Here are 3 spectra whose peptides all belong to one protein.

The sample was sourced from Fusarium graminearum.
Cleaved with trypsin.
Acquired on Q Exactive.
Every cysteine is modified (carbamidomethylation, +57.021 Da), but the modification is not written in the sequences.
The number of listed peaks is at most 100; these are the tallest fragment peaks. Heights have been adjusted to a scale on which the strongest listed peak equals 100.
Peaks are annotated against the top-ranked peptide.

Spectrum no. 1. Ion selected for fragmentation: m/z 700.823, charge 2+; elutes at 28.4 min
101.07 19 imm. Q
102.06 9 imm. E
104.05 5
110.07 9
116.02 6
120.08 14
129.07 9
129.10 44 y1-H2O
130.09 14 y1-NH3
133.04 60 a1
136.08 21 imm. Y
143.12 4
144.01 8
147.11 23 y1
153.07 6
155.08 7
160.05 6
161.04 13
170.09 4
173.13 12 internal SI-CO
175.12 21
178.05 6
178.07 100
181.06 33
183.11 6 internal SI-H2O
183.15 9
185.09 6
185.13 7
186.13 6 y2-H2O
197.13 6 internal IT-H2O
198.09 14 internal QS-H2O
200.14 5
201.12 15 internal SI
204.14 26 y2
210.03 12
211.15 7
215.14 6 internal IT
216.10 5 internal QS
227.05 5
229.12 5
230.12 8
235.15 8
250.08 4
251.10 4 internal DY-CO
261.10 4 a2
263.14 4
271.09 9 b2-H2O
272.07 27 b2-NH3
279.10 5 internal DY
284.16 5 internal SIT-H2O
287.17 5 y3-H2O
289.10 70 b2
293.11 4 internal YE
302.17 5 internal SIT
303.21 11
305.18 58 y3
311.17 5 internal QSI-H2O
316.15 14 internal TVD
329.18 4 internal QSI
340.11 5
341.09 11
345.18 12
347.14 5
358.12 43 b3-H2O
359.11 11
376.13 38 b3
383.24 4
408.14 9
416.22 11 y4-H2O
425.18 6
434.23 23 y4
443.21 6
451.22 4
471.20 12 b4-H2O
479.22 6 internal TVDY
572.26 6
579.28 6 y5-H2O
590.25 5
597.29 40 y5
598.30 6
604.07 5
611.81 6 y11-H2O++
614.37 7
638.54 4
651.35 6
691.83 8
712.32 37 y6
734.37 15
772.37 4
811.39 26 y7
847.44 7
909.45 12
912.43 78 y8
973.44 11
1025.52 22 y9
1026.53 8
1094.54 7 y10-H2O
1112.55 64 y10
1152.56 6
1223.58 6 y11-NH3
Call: CQSITVDYETGK [high, 99%]

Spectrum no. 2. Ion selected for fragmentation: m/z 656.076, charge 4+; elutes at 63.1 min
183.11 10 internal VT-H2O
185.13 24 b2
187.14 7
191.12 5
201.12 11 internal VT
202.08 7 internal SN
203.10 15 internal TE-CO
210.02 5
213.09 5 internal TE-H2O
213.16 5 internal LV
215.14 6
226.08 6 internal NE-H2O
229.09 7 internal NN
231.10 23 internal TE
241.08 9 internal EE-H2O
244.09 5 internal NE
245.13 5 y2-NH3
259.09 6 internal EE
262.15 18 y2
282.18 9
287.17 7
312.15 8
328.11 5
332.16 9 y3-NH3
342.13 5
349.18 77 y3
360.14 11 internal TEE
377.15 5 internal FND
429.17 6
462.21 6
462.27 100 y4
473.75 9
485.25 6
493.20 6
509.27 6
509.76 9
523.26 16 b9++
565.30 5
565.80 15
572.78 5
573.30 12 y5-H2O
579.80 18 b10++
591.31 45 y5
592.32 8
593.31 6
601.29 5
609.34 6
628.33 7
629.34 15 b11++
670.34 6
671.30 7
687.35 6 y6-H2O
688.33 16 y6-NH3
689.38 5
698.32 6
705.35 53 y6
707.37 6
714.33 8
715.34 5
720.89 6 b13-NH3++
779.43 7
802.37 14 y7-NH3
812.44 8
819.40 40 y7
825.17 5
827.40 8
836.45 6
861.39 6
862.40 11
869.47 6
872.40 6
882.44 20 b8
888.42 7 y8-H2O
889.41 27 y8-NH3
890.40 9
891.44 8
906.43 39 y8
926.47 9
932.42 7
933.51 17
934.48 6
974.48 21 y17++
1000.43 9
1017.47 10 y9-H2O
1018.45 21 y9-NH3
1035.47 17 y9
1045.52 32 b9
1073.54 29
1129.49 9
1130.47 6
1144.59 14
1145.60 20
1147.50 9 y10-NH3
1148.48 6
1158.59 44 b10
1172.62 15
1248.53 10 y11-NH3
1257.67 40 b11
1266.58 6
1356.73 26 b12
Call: LAFNDIAHYLVVTEESNNELSSR [high, 99%]

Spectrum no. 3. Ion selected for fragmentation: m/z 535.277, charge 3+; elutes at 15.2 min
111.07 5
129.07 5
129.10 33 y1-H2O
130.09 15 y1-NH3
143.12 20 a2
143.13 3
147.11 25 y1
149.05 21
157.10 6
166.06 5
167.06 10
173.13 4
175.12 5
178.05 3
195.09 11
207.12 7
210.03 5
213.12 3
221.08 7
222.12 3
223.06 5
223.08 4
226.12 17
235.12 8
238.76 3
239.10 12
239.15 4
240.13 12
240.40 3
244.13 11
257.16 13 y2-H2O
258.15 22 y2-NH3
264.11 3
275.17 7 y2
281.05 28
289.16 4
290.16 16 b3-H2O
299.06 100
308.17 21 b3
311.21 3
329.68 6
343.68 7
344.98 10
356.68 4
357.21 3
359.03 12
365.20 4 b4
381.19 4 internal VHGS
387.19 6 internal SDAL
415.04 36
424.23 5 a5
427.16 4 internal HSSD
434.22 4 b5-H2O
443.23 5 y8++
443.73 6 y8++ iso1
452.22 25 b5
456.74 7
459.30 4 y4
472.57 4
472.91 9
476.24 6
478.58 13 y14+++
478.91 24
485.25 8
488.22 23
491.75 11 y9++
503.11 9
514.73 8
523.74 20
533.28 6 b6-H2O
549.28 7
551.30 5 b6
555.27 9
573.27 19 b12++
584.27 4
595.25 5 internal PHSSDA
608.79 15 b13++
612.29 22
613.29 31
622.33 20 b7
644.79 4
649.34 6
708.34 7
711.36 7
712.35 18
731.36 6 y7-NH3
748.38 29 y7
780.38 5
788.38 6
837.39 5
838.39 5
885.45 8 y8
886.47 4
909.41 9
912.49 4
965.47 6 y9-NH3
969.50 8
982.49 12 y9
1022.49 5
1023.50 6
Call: AVHGSVAPHSSDALQK [high, 99%]
Probable co-eluting peptide: VGSLVGHENR (2+, m/z 534.28): b2 157.10, y1 175.12, b3 244.13, y2 289.16, b4 357.21, y4 555.27, y5 612.29, y6 711.36

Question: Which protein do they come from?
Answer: MOSC domain-containing protein (FUG_LOCUS202778, A0A4E9DUV4, Gibberella zeae).

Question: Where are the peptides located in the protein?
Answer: AVHGSVAPHSSDALQK (175-190), LAFNDIAHYLVVTEESNNELSSR (211-233), CQSITVDYETGK (283-294).

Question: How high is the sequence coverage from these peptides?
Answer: 51 of 372 residues; coverage 14%.